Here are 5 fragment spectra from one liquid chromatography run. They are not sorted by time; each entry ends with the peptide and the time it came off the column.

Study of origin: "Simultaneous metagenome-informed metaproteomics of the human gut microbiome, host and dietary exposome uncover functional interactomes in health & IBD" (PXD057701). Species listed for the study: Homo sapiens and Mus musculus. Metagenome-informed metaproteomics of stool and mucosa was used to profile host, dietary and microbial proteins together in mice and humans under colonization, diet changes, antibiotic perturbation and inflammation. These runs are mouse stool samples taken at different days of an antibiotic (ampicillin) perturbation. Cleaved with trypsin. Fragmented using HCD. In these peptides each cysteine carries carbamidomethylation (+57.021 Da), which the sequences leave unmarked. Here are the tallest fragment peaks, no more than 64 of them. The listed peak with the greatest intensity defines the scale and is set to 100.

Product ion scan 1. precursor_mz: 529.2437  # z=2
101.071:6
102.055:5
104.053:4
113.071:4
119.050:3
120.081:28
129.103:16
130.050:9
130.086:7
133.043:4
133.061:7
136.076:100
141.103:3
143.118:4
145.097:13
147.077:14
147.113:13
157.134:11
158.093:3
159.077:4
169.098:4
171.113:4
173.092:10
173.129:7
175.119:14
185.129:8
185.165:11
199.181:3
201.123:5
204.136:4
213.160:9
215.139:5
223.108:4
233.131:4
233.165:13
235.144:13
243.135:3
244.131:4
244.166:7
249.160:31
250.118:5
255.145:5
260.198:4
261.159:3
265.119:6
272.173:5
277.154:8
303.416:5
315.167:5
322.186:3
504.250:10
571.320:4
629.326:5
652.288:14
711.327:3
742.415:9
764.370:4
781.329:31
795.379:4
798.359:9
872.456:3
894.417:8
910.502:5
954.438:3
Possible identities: {"YLEGCYPR": "98%"}
Annotated peaks: 102.055 -> immonium E | 133.043 -> immonium C(cam) | 136.076 -> immonium Y | 158.093 -> y1-NH3 | 175.119 -> y1 | 249.160 -> a2 | 255.145 -> y2-NH3 | 272.173 -> y2 | 277.154 -> b2 | 652.288 -> y5 | 781.329 -> y6 | 894.417 -> y7
Eluted at 34.6 min

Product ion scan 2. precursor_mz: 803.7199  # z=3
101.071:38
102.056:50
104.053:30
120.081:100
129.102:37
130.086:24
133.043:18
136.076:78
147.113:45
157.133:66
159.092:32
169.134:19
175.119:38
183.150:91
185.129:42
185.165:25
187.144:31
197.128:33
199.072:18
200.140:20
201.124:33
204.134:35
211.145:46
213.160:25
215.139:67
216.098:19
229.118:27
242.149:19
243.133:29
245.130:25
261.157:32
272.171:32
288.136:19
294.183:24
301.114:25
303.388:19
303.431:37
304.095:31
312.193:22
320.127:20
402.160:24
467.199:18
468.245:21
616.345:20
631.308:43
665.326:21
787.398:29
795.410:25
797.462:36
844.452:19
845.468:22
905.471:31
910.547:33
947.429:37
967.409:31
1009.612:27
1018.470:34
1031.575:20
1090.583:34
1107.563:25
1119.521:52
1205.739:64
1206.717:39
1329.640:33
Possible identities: {"TM(ox)AFLEEELPITACGVYTYGK": "99%"}
Annotated peaks: 102.056 -> immonium E | 104.053 -> immonium M | 120.081 -> immonium F | 129.102 -> y1-H2O | 130.086 -> y1-NH3 | 133.043 -> immonium C(cam) | 136.076 -> immonium Y | 147.113 -> y1 | 204.134 -> y2 | 294.183 -> PIT-H2O internal | 312.193 -> PIT internal | 320.127 -> b3 | 467.199 -> b4 | 468.245 -> y4 | 631.308 -> y5 | 665.326 -> y12 2+ | 787.398 -> y7 | 947.429 -> y8 | 967.409 -> b8 | 1018.470 -> y9 | 1119.521 -> y10 | 1329.640 -> y12
Eluted at 85.7 min

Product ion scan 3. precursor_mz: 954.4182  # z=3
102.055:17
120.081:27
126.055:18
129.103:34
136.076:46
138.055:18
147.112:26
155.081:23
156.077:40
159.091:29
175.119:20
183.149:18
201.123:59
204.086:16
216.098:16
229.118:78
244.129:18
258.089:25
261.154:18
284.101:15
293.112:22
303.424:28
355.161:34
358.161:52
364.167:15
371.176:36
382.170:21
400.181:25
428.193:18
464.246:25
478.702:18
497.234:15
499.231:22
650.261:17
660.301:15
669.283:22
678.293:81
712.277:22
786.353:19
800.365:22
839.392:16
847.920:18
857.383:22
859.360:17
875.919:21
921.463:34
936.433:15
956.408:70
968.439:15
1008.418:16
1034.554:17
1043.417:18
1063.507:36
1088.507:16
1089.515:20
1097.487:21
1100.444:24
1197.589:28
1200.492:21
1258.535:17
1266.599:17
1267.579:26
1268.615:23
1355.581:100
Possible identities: {"VEEYEGPGFCGPLAPGTGSPFTSCHAH": "99%"}
Annotated peaks: 102.055 -> immonium E | 120.081 -> immonium F | 136.076 -> immonium Y | 155.081 -> GP internal | 156.077 -> y1 | 201.123 -> a2 | 216.098 -> GTG internal | 229.118 -> b2 | 293.112 -> EY internal | 358.161 -> b3 | 364.167 -> y3 | 400.181 -> PGTGS internal | 428.193 -> CGPL internal | 478.702 -> y8 2+ | 497.234 -> PGTGSP internal | 650.261 -> b5 | 669.283 -> y13-H2O 2+ | 678.293 -> y13 2+ | 712.277 -> y6 | 859.360 -> y7 | 956.408 -> y8 | 1008.418 -> b9 | 1043.417 -> y9 | 1097.487 -> y22-H2O 2+ | 1100.444 -> y10 | 1258.535 -> y12 | 1355.581 -> y13
Eluted at 69.5 min

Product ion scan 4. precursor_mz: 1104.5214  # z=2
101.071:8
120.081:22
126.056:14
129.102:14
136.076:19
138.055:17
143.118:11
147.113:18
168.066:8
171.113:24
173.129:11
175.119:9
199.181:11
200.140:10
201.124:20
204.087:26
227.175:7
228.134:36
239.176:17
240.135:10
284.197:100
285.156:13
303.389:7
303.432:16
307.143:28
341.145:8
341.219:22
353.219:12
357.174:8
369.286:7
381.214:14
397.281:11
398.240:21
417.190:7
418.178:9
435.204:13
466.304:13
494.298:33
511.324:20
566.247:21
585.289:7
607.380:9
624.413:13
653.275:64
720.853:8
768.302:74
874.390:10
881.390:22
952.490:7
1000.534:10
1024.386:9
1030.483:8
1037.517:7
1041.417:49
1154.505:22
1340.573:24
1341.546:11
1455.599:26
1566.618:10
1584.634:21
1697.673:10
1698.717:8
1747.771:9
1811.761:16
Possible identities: {"GLIINLEDGEICLN(deam)SMQCK": "99%"}
Annotated peaks: 101.071 -> immonium Q | 129.102 -> y1-H2O | 143.118 -> a2 | 147.113 -> y1 | 171.113 -> b2 | 199.181 -> LI-CO internal | 200.140 -> IN-CO internal | 227.175 -> LI internal | 228.134 -> IN internal | 284.197 -> b3 | 307.143 -> y2 | 341.219 -> IIN internal | 369.286 -> a4 | 397.281 -> b4 | 417.190 -> y3-H2O | 418.178 -> y3-NH3 | 435.204 -> y3 | 494.298 -> b5-NH3 | 511.324 -> b5 | 566.247 -> y4 | 607.380 -> b6-NH3 | 624.413 -> b6 | 653.275 -> y5 | 768.302 -> y6 | 881.390 -> y7 | 1024.386 -> y8-NH3 | 1037.517 -> b10-NH3 | 1041.417 -> y8 | 1154.505 -> y9 | 1340.573 -> y11 | 1455.599 -> y12 | 1566.618 -> y13-H2O | 1584.634 -> y13 | 1811.761 -> y15
Eluted at 92.5 min

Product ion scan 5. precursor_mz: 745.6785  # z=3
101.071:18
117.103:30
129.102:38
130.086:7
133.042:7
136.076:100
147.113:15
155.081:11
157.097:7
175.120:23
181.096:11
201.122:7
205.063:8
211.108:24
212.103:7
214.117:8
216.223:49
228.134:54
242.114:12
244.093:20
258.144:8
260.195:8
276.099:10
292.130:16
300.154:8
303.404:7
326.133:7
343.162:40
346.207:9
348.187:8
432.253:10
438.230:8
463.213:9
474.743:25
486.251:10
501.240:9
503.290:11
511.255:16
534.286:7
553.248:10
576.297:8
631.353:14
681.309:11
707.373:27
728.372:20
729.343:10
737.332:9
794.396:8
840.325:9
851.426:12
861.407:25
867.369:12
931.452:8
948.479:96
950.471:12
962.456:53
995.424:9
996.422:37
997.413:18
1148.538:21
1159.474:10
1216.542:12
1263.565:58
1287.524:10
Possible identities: {"GVCVHQN(deam)AEYQPGSPVYSNK": "95%"}
Annotated peaks: 101.071 -> immonium Q | 129.102 -> a2 | 130.086 -> y1-NH3 | 133.042 -> immonium C(cam) | 136.076 -> immonium Y | 147.113 -> y1 | 157.097 -> b2 | 242.114 -> PGS internal | 348.187 -> y3 | 438.230 -> PGSPV internal | 474.743 -> y9 2+ | 511.255 -> y4 | 553.248 -> b5 | 681.309 -> b6 | 707.373 -> y6 | 794.396 -> y7 | 851.426 -> y8 | 867.369 -> b8 | 931.452 -> y9-NH3 | 948.479 -> y9 | 996.422 -> b9 | 1159.474 -> b10 | 1287.524 -> b11
Eluted at 38.8 min